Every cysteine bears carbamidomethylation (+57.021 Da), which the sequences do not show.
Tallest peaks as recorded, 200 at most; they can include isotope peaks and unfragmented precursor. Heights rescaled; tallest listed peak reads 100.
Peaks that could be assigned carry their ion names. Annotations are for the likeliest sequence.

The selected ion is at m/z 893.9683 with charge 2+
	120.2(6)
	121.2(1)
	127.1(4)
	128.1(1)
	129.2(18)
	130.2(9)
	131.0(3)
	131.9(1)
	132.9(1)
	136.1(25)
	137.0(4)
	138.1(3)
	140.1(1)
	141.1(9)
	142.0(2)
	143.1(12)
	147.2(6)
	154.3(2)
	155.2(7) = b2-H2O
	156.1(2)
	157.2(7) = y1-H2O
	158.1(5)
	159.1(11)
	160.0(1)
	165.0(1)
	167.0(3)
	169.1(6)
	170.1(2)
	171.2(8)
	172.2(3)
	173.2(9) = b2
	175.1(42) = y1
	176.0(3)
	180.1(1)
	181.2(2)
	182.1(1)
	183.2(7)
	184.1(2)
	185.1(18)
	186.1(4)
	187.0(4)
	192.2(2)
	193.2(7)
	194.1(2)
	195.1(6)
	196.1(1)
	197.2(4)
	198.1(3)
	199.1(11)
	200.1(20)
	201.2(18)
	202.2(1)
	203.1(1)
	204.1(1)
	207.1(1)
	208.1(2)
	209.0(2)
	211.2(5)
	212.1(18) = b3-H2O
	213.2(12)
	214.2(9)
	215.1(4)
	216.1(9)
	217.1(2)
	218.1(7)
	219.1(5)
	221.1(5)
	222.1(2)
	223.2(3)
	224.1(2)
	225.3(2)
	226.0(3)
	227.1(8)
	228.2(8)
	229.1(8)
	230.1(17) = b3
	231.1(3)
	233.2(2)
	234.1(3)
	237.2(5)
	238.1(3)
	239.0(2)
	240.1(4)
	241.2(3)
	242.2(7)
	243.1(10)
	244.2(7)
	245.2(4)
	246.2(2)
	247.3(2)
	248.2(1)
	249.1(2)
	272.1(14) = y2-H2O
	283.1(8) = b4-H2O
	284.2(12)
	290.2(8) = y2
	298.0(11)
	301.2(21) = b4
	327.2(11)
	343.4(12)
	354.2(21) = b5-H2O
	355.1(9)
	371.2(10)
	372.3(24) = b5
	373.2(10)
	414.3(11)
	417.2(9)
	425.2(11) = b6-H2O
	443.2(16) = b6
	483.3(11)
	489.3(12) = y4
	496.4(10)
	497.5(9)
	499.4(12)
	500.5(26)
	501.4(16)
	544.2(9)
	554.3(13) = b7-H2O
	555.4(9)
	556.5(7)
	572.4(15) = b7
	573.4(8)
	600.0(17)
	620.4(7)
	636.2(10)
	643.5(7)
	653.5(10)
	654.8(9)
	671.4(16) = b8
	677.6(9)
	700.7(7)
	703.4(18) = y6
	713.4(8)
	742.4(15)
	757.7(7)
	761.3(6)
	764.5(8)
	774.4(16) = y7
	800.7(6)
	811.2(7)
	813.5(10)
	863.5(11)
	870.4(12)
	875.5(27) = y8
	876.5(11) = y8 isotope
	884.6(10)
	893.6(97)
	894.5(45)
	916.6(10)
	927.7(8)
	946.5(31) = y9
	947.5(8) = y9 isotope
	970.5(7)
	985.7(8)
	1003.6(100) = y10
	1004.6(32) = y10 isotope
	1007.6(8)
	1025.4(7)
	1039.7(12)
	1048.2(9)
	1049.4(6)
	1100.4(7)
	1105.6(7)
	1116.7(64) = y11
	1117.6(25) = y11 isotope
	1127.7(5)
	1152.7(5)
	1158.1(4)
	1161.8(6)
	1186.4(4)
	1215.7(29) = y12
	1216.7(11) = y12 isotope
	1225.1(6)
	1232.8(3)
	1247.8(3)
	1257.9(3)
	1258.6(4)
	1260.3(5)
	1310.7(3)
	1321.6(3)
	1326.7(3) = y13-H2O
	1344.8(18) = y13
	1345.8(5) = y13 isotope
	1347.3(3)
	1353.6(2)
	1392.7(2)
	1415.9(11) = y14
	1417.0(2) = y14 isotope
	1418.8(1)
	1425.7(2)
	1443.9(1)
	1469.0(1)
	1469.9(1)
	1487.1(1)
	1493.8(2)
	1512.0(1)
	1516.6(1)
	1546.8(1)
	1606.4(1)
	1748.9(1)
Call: ATGAAAEVLGATATLAQDR
ID confidence: 0.99
Formula: C74H127N23O28
Calculated mass: 1785.9221 Da
Share of listed intensity explained: 38%
Backbone bonds with an ion: 15 of 18
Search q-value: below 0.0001
Precursor neutral mass: 1785.922 Da

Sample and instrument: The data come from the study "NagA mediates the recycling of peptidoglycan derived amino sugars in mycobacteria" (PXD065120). The sample was obtained from Mycolicibacterium smegmatis. The sample: material: whole cells; medium: Middlebrook 7H9; time: mid-exponential phase (OD600 0.8); genotype: wild type. Proteins were digested with trypsin. Recorded on Orbitrap Fusion. The fragment scans are low resolution (about ±0.5 m/z).